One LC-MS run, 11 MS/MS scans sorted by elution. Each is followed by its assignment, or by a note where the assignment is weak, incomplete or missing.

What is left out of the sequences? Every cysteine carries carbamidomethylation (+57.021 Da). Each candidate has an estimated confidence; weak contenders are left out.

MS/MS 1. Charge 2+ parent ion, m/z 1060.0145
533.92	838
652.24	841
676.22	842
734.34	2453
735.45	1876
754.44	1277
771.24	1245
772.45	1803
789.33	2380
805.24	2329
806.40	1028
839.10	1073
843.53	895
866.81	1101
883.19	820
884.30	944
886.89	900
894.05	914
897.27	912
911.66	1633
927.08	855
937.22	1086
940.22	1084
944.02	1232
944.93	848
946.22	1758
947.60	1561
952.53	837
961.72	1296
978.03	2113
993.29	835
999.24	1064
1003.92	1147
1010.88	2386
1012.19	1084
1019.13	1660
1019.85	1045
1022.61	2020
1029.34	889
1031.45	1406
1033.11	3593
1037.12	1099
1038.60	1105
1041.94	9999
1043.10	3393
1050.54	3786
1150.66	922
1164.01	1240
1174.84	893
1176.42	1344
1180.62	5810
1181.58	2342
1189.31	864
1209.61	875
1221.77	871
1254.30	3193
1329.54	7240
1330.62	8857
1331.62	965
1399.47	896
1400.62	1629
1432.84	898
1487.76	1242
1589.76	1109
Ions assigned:
m/z 734.34: y6
m/z 805.24: y7 +A
m/z 1329.54: y13
m/z 1400.62: y14 +A
m/z 1487.76: y15 +S
m/z 789.33: b8
m/z 771.24: b8-H2O
m/z 1050.54: parent-H2O++
m/z 806.40: y7 iso1
Putative IDs:
1) LLESSTSAPGADLAASNEQEK selected as M+1 (0.90)
Chemical formula: C87H144N24O37
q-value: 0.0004
Precursor neutral mass: 2118.014 Da (M+1 peak)

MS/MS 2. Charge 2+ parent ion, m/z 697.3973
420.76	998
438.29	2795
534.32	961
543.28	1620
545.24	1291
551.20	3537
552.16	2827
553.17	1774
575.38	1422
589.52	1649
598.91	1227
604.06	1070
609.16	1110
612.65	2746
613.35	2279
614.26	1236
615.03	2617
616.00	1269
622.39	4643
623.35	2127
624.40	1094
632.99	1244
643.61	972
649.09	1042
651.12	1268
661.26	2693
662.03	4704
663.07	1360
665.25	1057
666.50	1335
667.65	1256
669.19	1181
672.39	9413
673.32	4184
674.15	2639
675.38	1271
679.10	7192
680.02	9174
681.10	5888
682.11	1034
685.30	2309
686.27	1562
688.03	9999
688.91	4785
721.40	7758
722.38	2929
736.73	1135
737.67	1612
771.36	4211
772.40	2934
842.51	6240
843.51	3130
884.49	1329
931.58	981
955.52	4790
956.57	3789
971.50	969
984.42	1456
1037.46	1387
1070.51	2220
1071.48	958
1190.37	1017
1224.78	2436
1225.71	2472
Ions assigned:
m/z 575.38: y5
m/z 672.39: y6 +P
m/z 771.36: y7 +V
m/z 842.51: y8 +A
m/z 955.52: y9 +I
m/z 1224.78: y12 +PTA
m/z 438.29: b5
m/z 551.20: b6 +I
m/z 622.39: b7 +A
m/z 721.40: b8 +V
m/z 688.03: parent-H2O++
m/z 623.35: b7 iso1
m/z 673.32: y6 iso1
m/z 722.38: b8 iso1
m/z 843.51: y8 iso1
Putative IDs:
1) APPTAIAVPAELSR selected as M+1 (0.99)
Chemical formula: C62H105N17O19
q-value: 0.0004
Precursor neutral mass: 1392.780 Da (M+1 peak)

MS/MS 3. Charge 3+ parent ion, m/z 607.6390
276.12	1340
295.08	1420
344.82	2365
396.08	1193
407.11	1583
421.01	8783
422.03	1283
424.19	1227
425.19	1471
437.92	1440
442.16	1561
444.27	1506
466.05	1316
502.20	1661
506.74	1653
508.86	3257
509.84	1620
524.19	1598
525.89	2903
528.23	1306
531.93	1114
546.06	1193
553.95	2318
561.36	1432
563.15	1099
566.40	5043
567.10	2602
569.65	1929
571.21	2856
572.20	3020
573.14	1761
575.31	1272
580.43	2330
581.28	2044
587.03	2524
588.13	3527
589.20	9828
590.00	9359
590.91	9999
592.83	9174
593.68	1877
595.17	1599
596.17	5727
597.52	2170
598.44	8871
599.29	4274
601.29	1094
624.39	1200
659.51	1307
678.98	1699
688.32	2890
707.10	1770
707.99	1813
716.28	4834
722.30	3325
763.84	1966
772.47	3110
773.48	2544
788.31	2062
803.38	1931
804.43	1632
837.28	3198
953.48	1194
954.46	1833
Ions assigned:
m/z 276.12: y2 +EK
m/z 407.11: y3 +M
m/z 688.32: y6 +PAL
m/z 344.82: y6++
m/z 803.38: y7 +D
m/z 524.19: y9++ +DE
m/z 528.23: b5
m/z 659.51: b6 +M
m/z 444.27: b8++ +LD
m/z 508.86: b9++ +E
m/z 566.40: b10++ +D
m/z 707.10: b13++ +PAL
m/z 837.28: b15++ +ME
m/z 502.20: y4-H2O
m/z 772.47: b7 or b14++
Putative IDs:
1) KQLSAMLDEDPALMEK selected as M+2 (0.99)
Chemical formula: C77H131N19O27S2
Precursor neutral mass: 1819.895 Da (M+2 peak)

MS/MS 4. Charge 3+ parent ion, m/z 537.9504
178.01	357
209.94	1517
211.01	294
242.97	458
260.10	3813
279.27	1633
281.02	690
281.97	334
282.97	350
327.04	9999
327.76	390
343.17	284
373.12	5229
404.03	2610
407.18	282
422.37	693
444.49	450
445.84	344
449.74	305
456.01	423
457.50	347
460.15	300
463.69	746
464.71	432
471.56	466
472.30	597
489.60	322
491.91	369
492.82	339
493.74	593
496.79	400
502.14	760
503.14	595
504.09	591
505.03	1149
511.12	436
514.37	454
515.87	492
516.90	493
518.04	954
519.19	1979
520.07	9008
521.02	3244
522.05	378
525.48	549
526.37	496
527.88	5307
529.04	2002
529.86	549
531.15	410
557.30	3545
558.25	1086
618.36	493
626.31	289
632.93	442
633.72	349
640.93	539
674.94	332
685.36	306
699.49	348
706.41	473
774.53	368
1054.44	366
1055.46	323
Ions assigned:
m/z 460.15: y4
m/z 557.30: y5 +P
m/z 279.27: y5++
m/z 685.36: y6 +Q
m/z 706.41: b6
m/z 463.69: b8++ +GY
m/z 1054.44: b9 +Q
m/z 527.88: b9++
m/z 632.93: b11++ +PL
m/z 518.04: y9-H2O++
m/z 373.12: b7-H2O++
m/z 519.19: b9-NH3++ or b9-H2O++
m/z 558.25: y5 iso1
Putative IDs:
1) KGEMLFGYQPLATR selected as M+1 (0.95)
Chemical formula: C73H115N19O20S
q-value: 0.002
Precursor neutral mass: 1610.829 Da (M+1 peak)

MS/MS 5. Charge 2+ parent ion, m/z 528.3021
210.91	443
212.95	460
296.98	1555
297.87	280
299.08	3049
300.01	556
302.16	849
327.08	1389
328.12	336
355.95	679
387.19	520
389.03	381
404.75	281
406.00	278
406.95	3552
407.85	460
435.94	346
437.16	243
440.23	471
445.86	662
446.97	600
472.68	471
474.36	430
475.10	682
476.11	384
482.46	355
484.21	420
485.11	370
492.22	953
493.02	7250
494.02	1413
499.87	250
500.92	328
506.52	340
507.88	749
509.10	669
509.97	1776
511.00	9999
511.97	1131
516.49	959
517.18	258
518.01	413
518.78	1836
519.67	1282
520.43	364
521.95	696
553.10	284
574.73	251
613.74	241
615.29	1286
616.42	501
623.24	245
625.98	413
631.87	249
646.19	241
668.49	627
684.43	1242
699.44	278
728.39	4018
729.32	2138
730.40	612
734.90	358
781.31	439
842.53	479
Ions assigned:
m/z 387.19: y3 +IVR
m/z 615.29: y5 +DL
m/z 728.39: y6 +L
m/z 327.08: b2 +YY
m/z 440.23: b3 +L
m/z 781.31: b6 +DLI
m/z 299.08: a2
m/z 518.78: parent-H2O++
m/z 616.42: y5 iso1
m/z 729.32: y6 iso1
Putative IDs:
1) YYLDLIVR selected as M+1 (0.99)
Chemical formula: C51H79N11O13
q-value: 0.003
Precursor neutral mass: 1054.590 Da (M+1 peak)

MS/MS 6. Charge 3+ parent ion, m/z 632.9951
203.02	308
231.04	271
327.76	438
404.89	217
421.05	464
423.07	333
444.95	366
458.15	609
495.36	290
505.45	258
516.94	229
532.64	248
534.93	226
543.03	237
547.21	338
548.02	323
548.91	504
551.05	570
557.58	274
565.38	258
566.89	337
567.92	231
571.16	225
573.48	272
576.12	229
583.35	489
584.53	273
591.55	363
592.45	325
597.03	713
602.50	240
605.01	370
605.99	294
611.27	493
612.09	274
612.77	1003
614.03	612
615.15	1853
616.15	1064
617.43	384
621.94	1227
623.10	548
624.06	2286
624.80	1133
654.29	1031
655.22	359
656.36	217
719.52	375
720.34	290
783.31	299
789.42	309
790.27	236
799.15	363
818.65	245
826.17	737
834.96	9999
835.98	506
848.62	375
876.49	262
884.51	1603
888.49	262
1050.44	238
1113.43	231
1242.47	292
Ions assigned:
m/z 458.15: y4
m/z 654.29: y6 +PV
m/z 783.31: y7 +E
m/z 615.15: b5
m/z 1113.43: b9
m/z 1242.47: b10 +E
m/z 621.94: b10++
m/z 612.77: b10-H2O++
m/z 655.22: y6 iso1
Putative IDs:
1) SLVWEHFTIEPVPGER selected as M+1 (0.50)
2) something else (0.50)
Precursor neutral mass: 1895.963 Da (M+1 peak)

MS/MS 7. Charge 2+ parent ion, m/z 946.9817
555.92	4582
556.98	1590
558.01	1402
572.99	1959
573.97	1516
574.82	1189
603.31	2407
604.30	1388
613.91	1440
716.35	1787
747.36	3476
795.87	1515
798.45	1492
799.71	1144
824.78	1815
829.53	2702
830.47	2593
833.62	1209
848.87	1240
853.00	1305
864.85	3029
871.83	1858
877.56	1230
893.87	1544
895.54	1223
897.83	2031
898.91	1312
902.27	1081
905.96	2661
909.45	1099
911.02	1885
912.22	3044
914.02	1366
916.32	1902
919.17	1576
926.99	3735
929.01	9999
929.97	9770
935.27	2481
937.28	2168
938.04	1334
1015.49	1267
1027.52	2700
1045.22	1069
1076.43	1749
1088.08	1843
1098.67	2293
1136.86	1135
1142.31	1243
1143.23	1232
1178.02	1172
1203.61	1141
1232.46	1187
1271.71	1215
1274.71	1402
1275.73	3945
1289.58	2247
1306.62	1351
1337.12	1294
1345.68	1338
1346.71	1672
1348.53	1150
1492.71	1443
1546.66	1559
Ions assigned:
m/z 603.31: y6
m/z 716.35: y7 +L
m/z 829.53: y8 +L
m/z 1015.49: y10 +SV
m/z 1274.71: y13 +GDS
m/z 1345.68: y14 +A
m/z 1492.71: y15 +F
m/z 747.36: y15++
m/z 1289.58: b14
m/z 1546.66: b17 +SAV
m/z 1271.71: b14-H2O
Putative IDs:
1) GGDAVFAGDSSVLLSAVGNR selected as M+1 (0.85)
2) something else (0.15)
Chemical formula: C80H130N24O29
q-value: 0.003
Precursor neutral mass: 1891.949 Da (M+1 peak)

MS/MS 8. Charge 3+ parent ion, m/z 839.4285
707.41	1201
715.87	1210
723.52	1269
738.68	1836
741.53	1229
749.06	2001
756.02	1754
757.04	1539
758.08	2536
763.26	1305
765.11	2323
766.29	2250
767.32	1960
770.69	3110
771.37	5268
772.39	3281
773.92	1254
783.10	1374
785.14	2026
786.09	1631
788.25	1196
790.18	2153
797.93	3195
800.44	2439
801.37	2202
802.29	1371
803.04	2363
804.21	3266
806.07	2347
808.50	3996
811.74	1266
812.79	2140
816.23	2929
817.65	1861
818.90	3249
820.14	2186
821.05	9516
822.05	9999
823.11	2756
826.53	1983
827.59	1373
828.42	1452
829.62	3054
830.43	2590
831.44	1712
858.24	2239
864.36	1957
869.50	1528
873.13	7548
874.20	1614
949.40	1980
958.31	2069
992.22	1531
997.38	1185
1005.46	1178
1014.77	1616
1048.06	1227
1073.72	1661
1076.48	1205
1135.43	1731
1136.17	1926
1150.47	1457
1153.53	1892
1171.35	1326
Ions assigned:
m/z 804.21: y7
m/z 1076.48: y10 +ANS
m/z 829.62: y16++
m/z 873.13: y17++ +S
m/z 771.37: b7
m/z 858.24: b8 +S
m/z 756.02: b15++
m/z 812.79: b16++ +N
m/z 1135.43: b22++
m/z 772.39: b7 iso1
Putative IDs:
1) TCIILAVSPANADLANSDALQMAR selected as M+1 (0.35)
2) something else (0.65)
Precursor neutral mass: 2515.264 Da (M+1 peak)

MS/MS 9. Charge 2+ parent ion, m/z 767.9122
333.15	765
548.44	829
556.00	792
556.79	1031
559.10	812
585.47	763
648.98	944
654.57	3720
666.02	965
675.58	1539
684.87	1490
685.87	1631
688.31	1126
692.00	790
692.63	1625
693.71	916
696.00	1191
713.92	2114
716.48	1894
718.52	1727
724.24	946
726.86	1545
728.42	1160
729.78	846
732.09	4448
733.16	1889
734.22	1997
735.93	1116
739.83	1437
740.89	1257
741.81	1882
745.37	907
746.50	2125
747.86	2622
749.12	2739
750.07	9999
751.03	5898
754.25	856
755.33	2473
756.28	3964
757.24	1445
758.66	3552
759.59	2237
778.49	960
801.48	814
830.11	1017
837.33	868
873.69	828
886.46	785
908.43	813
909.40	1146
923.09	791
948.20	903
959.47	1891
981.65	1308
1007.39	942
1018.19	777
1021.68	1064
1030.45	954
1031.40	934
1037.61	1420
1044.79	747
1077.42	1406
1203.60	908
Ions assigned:
m/z 333.15: y3 +GEK
m/z 688.31: y6 +ELI
m/z 801.48: y7 +L
m/z 959.47: y9 +SA
m/z 1030.45: y10 +A
m/z 758.66: parent-H2O++
Putative IDs:
1) LENFASALELIGEK selected as M+1 (0.50)
2) something else (0.50)
Precursor neutral mass: 1533.810 Da (M+1 peak)

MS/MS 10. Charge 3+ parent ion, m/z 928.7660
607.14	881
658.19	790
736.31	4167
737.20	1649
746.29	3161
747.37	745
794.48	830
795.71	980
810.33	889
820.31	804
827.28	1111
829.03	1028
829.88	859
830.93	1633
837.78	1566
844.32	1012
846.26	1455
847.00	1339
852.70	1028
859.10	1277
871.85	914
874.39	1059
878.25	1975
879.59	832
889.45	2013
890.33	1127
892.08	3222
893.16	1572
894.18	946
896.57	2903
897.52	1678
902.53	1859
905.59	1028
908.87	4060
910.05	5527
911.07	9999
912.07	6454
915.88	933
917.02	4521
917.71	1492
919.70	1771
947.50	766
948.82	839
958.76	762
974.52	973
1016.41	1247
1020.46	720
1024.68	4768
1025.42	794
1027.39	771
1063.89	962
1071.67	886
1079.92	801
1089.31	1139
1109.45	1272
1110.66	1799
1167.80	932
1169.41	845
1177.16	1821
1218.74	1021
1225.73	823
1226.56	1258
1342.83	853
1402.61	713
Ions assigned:
m/z 746.29: y7
m/z 974.52: y9 +DI
m/z 794.48: y14++
m/z 837.78: y15++ +S
m/z 919.70: y16++ +Y
m/z 1024.68: y18++ +PI
m/z 1089.31: y19++ +E
m/z 607.14: b5
m/z 736.31: b6 +E
m/z 1109.45: b9 +PIY
m/z 905.59: b15++
m/z 737.20: b6 iso1
m/z 747.37: y7 iso1
Putative IDs:
1) AFCDLEPIYSYEGTYDINSLVTGR selected as M+1 (0.80)
2) something else (0.20)
Precursor neutral mass: 2783.276 Da (M+1 peak)

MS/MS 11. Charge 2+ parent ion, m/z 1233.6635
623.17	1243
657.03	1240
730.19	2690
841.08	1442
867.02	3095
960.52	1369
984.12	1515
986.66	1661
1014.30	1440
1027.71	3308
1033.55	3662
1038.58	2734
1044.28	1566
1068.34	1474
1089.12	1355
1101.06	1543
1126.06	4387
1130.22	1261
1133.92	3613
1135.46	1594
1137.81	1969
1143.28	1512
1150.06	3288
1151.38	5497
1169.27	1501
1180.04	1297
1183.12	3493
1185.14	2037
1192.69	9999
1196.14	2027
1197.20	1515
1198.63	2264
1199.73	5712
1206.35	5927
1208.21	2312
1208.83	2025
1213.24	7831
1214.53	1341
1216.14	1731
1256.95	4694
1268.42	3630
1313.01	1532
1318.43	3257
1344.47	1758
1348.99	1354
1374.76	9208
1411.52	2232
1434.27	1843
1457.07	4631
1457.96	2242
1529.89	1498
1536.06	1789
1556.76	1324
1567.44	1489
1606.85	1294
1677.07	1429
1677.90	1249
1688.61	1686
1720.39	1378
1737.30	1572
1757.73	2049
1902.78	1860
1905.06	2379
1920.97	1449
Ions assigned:
m/z 1014.30: y10
m/z 1198.63: y12 +LA
m/z 1126.06: y22++
m/z 1183.12: y23++ +I
m/z 1920.97: b19
Putative IDs:
1) TIEVGVFTGYSLLATALALPEDGK selected as M+1 (0.40)
2) M[Oxidation]VEAHASSAVVAVGNKPRGILTSR (0.10)
3) something else (0.50)
The evidence is split between these peptides.
Precursor neutral mass: 2465.312 Da (M+1 peak)

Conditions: Digestion was done with trypsin. Frag. method: CID. MS2 resolution: low (0.5 m/z tolerance).